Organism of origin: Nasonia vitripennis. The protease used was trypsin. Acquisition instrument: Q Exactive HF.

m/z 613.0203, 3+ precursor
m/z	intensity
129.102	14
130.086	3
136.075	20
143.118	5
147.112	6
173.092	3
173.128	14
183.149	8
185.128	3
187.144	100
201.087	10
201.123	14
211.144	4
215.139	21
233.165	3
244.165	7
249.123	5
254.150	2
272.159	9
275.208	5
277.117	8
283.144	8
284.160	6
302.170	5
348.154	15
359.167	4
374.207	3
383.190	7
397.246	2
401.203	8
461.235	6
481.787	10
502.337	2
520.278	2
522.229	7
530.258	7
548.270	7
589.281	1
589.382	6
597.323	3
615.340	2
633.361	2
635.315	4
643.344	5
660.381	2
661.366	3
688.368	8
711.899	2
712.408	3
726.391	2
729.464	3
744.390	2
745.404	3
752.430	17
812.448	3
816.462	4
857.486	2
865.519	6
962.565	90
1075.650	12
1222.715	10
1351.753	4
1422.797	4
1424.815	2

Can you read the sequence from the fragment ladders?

The neutral mass is 1836.039 Da for the 3+ precursor at m/z 613.0203.

The y-ion series, read from the C-terminus, with a start of 19.018 (water plus a proton):
y1 147.112: +128.094 = K
y2 275.208: +128.096 = K
y4 502.337: +227.129 = a gap that fits A + R, or L/I + N, or Q + V (order open)
y6 752.430: +250.093 = a gap that fits S + Y (order open)
y7 865.519: +113.089 = L/I
y8 962.565: +97.046 = P
y9 1075.650: +113.085 = L/I
y10 1222.715: +147.065 = F
y11 1351.753: +129.038 = E
y12 1422.797: +71.044 = A
MH+ exceeds the last y ion by 414.25, corresponding to residues left unassigned

b series read N-terminus first; origin at a proton (1.007):
b2 215.139: +214.132 = a gap that fits L/I + T (order open)
b3 302.170: +87.031 = S
b 615.340: +313.170 = residues left unassigned

b 302.170 plus y 1422.797 differs from the neutral mass plus two protons by 113.09 = L/I

Reading, N- to C-terminus: {214.132}SLAEFLPL{250.093}{227.129}KK (unresolved stretches are given as masses). Read L as L or I.

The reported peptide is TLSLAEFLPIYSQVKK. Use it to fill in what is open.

TL weighs 214.132, for the gap of 214.132.
YS weighs 250.095, for the gap of 250.093.
QV weighs 227.127, for the gap of 227.129.
The peptide's calculated mass is 1836.040 Da.

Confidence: very strong
Matched peaks: 129.102 y1-H2O; 130.086 y1-NH3; 136.075 imm(Y); 147.112 y1; 173.092 int. AE-CO; 173.128 int. LS-CO; 183.149 int. LP-CO; 185.128 int. LA; 187.144 a2; 201.087 int. AE; 201.123 int. LS; 211.144 int. LP; 215.139 b2; 249.123 int. EF-CO; 254.150 int. SLA-H2O; 272.159 int. SLA; 275.208 y2; 277.117 int. EF; 284.160 b3-H2O; 302.170 b3; 348.154 int. AEF; 374.207 int. PIY; 397.246 b4-H2O; 401.203 int. SLAE; 461.235 int. LAEF; 481.787 y8^2; 502.337 y4; 597.323 b6-H2O; 615.340 b6; 688.368 int. PIYSQV; 711.899 y12^2; 744.390 b7-H2O; 752.430 y6; 865.519 y7; 962.565 y8; 1075.650 y9; 1222.715 y10; 1351.753 y11; 1422.797 y12